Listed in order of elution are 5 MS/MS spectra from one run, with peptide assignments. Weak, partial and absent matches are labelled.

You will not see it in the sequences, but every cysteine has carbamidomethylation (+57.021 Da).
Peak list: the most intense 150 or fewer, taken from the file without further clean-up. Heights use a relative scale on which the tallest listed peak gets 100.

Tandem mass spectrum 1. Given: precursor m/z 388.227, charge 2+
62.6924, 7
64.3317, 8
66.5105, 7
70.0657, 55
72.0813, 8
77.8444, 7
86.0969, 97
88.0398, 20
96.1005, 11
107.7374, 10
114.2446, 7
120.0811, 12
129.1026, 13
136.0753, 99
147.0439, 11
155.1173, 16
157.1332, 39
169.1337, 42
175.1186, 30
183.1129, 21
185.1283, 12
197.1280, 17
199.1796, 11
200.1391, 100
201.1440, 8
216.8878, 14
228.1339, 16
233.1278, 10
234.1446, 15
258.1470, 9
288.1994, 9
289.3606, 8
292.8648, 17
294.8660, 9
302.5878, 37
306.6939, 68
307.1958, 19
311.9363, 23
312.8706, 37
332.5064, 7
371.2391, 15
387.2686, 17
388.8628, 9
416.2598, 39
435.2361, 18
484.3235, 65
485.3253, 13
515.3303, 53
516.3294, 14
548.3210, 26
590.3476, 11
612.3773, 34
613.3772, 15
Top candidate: unidentified

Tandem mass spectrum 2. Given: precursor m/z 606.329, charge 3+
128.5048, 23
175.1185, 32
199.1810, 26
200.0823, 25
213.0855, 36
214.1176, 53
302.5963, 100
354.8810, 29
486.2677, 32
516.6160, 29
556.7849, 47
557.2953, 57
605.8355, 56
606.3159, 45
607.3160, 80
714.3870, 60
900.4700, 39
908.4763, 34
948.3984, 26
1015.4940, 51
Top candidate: none found

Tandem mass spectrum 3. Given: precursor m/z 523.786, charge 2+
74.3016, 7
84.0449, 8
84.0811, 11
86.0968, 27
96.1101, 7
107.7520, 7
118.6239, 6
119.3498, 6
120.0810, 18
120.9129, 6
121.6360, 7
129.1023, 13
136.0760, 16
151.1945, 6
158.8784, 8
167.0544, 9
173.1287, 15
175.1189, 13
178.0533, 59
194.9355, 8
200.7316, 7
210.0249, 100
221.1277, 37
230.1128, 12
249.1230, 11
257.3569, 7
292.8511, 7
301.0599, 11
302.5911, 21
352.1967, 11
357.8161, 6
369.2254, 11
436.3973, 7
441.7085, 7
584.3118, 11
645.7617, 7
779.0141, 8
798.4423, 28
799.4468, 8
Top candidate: TFTLTNPPR
Conf.: 55%
Other contenders: something unlisted 45%
Peak labels: 175.1189 is y1; 369.2254 is y3; 584.3118 is y5; 798.4423 is y7; 249.1230 is b2; 352.1967 is y3-17; 221.1277 is a2; 86.0968 is Imm-L/I; 120.0810 is Imm-F; 799.4468 is y7 M+1

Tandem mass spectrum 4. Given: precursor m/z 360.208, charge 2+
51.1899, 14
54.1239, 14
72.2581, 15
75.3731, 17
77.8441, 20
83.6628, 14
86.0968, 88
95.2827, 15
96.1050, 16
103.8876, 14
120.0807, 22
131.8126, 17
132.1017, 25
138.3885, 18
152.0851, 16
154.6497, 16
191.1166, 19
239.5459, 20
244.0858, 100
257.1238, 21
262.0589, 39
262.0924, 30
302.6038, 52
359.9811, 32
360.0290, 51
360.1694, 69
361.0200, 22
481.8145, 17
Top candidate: not identified

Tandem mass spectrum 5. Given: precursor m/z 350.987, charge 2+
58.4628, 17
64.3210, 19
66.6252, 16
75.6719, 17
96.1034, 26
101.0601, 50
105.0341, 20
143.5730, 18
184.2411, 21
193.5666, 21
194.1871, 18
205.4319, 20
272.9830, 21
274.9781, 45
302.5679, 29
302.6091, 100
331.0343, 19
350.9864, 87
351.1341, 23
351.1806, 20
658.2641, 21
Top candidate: unknown

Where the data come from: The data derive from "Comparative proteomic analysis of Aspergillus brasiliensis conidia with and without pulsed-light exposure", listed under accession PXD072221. Source species: Aspergillus brasiliensis CBS 101740. Shotgun proteomics compared Aspergillus brasiliensis conidia exposed to a high-fluence pulsed-light treatment (xenon lamp) with untreated conidia, to assess molecular alterations such as oxidative damage. Four biological replicates per condition, label-free. Proteins briefly migrated in SDS-PAGE, excised as a single band, cysteines alkylated, trypsin digested; label-free LC-MS/MS on a Q Exactive HF. Recorded for this sample: strain: CBS 101740; material: conidia; treatment: untreated control; dose: 0 J/cm2. Protein cleavage by trypsin. Analysis was carried out on Q Exactive HF.